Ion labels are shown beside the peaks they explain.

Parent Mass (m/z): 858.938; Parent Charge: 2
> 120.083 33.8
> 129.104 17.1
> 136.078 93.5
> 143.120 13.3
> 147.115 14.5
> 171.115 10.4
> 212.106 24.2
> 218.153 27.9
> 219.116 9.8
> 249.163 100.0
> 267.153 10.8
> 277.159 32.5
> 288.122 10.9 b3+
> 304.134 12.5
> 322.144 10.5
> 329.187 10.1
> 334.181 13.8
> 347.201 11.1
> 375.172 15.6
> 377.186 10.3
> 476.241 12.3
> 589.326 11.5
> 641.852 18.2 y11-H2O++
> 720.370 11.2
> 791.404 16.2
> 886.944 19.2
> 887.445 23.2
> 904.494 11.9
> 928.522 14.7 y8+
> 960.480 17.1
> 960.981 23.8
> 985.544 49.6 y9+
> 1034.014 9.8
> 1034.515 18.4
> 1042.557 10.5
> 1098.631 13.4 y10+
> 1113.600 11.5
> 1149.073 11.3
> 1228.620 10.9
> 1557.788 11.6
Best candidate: TADEW[Oxidation]IGPDVLDLTR, probability 40%
Observed mass: 1715.861 Da

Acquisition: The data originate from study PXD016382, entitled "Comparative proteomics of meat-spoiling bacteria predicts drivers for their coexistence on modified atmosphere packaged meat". Enzyme used for proteolysis: trypsin. Fragmentation by HCD; spectra measured on Q Exactive HF-X.